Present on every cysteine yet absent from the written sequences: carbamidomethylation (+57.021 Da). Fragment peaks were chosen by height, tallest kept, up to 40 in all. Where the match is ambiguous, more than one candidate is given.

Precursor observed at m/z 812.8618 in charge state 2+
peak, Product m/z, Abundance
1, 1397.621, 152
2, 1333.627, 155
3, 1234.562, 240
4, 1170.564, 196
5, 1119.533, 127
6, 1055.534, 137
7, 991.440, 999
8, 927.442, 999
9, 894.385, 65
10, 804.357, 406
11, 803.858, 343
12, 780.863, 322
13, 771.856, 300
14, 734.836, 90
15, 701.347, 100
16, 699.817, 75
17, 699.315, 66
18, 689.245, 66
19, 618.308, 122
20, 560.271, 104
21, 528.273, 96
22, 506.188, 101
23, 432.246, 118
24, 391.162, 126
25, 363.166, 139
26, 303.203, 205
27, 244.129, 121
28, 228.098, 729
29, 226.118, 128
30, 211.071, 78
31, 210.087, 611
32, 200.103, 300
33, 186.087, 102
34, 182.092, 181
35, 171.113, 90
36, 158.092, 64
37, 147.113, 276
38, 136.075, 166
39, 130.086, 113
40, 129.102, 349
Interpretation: [Acetyl]-NAYDKPEM[Oxidation]GEEGVK 0.80 or other 0.20
Assignments: [(147.113, "y1"), (303.203, "y3"), (432.246, "y4"), (618.308, "y6"), (894.385, "y8"), (991.440, "y9"), (1119.533, "y10"), (560.271, "y10++"), (1234.562, "y11"), (1397.621, "y12"), (699.315, "y12++"), (734.836, "y13++"), (228.098, "b2"), (391.162, "b3"), (506.188, "b4"), (129.102, "y1-H2O"), (130.086, "y1-NH3"), (701.347, "y7-CH4SO"), (927.442, "y9-CH4SO"), (1055.534, "y10-CH4SO"), (528.273, "y10-CH4SO++"), (1170.564, "y11-CH4SO"), (1333.627, "y12-CH4SO"), (210.087, "b2-H2O"), (211.071, "b2-NH3"), (200.103, "a2"), (363.166, "a3"), (780.863, "precursor-CH4SO++"), (803.858, "precursor-H2O++"), (244.129, "internal-DK"), (689.245, "internal-PEM[Oxidation]GEE"), (136.075, "Y immonium"), (699.817, "y12++ isotope"), (804.357, "precursor-H2O++ isotope")]

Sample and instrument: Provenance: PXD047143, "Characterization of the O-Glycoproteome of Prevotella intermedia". The sample analysed here came from Prevotella intermedia ATCC 25611 = DSM 20706. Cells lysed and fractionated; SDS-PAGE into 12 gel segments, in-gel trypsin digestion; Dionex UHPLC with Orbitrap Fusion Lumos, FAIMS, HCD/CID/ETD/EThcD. Sample conditions: strain: ATCC 25611. The digest was prepared with trypsin. MS used: Orbitrap Fusion Lumos.